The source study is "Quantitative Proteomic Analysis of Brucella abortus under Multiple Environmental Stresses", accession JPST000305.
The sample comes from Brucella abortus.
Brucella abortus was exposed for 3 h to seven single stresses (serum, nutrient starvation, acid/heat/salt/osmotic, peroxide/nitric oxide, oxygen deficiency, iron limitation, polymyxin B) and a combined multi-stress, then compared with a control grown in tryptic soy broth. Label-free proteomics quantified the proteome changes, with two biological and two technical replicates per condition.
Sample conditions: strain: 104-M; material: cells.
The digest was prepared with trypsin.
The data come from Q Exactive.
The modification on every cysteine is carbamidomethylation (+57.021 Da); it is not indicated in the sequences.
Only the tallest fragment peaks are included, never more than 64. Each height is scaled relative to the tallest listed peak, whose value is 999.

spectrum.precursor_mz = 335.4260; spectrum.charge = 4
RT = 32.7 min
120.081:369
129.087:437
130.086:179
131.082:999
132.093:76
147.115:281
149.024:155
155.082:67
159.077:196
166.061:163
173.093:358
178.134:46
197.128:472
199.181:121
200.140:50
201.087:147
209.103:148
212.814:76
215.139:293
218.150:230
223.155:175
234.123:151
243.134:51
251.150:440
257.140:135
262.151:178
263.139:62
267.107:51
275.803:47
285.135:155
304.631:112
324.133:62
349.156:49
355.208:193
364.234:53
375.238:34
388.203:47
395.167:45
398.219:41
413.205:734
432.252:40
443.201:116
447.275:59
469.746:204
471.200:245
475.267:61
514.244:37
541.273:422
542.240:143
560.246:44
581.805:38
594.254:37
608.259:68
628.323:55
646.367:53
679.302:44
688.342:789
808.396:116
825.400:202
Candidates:
  SAEILHFGEHAK [very high]
PTMs: none; Calculated mass: 1337.6728 Da; Bonds covered: 8 of 11; Taxon: Brucella abortus; Order not shown by the fragments: S1-A2, E3-I4, G8-E9
Annotation:
- a2, 131.082
- y6, 688.342
- y7 2+, 413.205
- LH internal, 251.150
- y5, 541.273
- immonium F, 120.081
- AE-CO internal, 173.093
- EI-CO internal, 215.139
- y1, 147.115
- HFGE internal, 471.200
- y2, 218.150
- y8 2+, 469.746
- y7, 825.400
- b2, 159.077
- y3, 355.208
- y1-NH3, 130.086
- LH-CO internal, 223.155
- HF internal, 285.135
- HA internal, 209.103
- AE internal, 201.087
- HF-CO internal, 257.140
- GEH internal, 324.133
- ILH internal, 364.234
- EH internal, 267.107
- EI internal, 243.134
- y2-H2O, 200.140
- y7 3+, 275.803
- GEHA internal, 395.167
- LHF internal, 398.219
- y10-H2O 2+, 581.805